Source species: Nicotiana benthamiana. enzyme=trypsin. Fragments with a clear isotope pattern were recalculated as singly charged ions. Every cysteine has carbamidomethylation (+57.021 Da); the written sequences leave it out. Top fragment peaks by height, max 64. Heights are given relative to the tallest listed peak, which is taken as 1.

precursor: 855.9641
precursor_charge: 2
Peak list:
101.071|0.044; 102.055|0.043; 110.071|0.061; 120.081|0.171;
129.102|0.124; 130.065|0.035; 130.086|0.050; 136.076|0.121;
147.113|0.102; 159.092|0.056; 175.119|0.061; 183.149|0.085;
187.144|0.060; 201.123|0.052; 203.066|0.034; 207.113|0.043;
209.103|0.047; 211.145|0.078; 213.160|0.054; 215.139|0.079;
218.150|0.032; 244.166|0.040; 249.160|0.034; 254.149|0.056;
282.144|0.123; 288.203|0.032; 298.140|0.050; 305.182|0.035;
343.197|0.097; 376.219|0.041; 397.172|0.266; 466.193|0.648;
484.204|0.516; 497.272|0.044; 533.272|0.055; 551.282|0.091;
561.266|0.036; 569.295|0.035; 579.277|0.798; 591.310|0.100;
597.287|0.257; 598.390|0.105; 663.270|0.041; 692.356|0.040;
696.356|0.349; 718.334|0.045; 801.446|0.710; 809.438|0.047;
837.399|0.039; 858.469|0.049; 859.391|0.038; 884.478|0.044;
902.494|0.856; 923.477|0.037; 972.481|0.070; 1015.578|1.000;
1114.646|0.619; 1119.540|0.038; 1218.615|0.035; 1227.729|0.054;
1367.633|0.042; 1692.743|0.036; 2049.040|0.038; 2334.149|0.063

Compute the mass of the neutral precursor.
A neutral mass of 1709.914 Da follows from (m/z − 1.00728) × 2.

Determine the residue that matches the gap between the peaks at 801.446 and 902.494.
Difference 101.048, in line with threonine (T) (residue mass 101.048).

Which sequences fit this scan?
(pyro)-QGLDSLVITPISQASAK (near certain)

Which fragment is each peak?
147.113 -> y1, 218.150 -> y2, 305.182 -> y3, 376.219 -> y4, 591.310 -> y6, 801.446 -> y8, 902.494 -> y9, 1015.578 -> y10, 1114.646 -> y11, 1227.729 -> y12, 282.144 -> b3, 397.172 -> b4, 484.204 -> b5, 597.287 -> b6, 696.356 -> b7, 809.438 -> b8, 129.102 -> y1-18, 130.086 -> y1-17, 201.123 -> y2-17, 884.478 -> y9-18, 466.193 -> b5-18, 579.277 -> b6-18, 254.149 -> a3, 569.295 -> a6, 183.149 -> internal PI-28, 187.144 -> internal IT-28, 203.066 -> internal DS, 211.145 -> internal PI, 213.160 -> internal LV, 215.139 -> internal IT, 497.272 -> internal PISQA, 101.071 -> imm(Q)